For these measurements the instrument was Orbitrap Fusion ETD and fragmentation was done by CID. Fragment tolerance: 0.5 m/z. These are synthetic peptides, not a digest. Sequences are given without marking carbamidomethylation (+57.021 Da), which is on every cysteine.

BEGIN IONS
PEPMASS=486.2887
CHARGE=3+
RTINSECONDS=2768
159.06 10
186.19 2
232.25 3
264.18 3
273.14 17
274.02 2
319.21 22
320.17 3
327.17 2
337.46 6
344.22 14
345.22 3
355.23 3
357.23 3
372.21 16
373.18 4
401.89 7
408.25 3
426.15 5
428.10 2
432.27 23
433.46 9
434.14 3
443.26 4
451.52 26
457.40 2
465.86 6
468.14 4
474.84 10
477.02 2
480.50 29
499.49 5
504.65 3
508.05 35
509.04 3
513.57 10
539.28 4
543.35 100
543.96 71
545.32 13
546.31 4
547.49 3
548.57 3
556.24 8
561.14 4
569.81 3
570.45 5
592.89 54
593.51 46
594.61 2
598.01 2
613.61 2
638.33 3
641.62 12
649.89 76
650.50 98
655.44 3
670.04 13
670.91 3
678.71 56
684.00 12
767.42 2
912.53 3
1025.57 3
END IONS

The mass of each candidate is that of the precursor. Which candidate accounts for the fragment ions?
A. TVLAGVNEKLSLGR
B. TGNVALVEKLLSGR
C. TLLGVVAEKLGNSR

B fits best. The b and y ion matches total 15 for A, 24 for B and 8 for C.

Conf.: 99%
Peak identities:
| m/z | ion |
|---|---|
| 159.06 | b2 |
| 232.25 | y2 |
| 273.14 | b3 |
| 319.21 | y3 |
| 344.22 | a4 |
| 355.23 | b4-NH3 |
| 372.21 | b4 |
| 373.18 | b4 13C |
| 401.89 | y7++ |
| 432.27 | y4 |
| 433.46 | y4 13C |
| 443.26 | b5 |
| 451.52 | y8++ |
| 480.50 | parent-H2O+++ |
| 508.05 | y9++ |
| 513.57 | b10++ |
| 539.28 | b6-NH3 |
| 543.35 | y10++ |
| 545.32 | y5 |
| 546.31 | y5 13C |
| 556.24 | b6 |
| 569.81 | b11++ |
| 592.89 | y11++ |
| 613.61 | b12++ |
| 638.33 | b7-NH3 |
| 649.89 | y12++ |
| 678.71 | y13++ |
| 767.42 | b8-NH3 |
| 912.53 | b9 |
| 1025.57 | b10 |